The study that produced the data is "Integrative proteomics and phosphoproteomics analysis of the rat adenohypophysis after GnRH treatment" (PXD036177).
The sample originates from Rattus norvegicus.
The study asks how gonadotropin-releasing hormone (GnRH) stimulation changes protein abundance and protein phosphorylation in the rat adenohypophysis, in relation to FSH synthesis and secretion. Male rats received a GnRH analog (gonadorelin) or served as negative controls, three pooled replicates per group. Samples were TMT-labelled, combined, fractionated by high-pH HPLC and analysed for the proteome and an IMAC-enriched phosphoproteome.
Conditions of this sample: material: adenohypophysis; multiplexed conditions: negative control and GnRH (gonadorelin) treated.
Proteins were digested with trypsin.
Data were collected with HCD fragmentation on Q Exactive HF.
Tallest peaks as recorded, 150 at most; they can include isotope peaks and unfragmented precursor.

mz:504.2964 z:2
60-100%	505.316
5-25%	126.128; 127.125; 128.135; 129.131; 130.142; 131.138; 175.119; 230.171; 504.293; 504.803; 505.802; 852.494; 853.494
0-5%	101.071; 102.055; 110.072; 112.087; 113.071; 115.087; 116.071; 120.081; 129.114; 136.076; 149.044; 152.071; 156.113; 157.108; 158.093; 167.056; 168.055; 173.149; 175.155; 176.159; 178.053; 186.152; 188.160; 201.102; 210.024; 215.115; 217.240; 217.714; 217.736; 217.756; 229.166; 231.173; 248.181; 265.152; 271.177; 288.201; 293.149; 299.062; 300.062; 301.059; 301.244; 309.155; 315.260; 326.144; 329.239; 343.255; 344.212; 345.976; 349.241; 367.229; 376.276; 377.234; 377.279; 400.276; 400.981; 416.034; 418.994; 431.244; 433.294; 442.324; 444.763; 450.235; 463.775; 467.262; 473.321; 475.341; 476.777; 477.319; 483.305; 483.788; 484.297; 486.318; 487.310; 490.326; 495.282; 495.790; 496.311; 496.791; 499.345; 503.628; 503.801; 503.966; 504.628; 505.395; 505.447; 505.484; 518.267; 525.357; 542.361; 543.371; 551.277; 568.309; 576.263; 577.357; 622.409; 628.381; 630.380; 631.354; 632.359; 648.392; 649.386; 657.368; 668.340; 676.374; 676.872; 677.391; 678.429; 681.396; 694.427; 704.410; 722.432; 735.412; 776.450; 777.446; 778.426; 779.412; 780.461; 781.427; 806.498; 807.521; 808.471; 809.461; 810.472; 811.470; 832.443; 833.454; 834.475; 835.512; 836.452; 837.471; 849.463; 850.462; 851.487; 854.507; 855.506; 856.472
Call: (+229.16)-FLSAQGR, 0.90; (+229.16)-FISAQGR, 0.05
Mass alone cannot separate the I and L versions.
Mods: a TMT 6/10/11-plex tag on the N-terminus
Formula: C42[13C]4H75N12[15N]O12
Monoisotopic mass: 1006.5763 Da
Precursor error: +2.0 ppm
Intensity explained: 33%
Bonds covered: 6 of 6
Precursor neutral mass: 1006.578 Da
Order not fixed by the main ion series: none
Peak annotations for the first candidate:
- Imm-Q, 101.071
- Imm-R-NH3, 112.087
- Imm-F, 120.081
- reporter, 126.128
- reporter, 127.125
- reporter, 128.135
- Imm-R, 129.114
- reporter, 129.131
- reporter, 130.142
- reporter, 131.138
- y1-H2O, 157.108
- y1-NH3, 158.093
- y1, 175.119
- y2-NH3, 215.115
- whole tag, 230.171
- whole tag isotope, 231.173
- a1, 349.241
- b1, 377.234
- y4, 431.244
- b2, 490.326
- precursor-H2O(2+), 495.282
- precursor(2+), 504.293
- y5, 518.267
- b3, 577.357
- b4-H2O, 630.380
- y6, 631.354
- y6 isotope, 632.359
- b4, 648.392
- b5, 776.450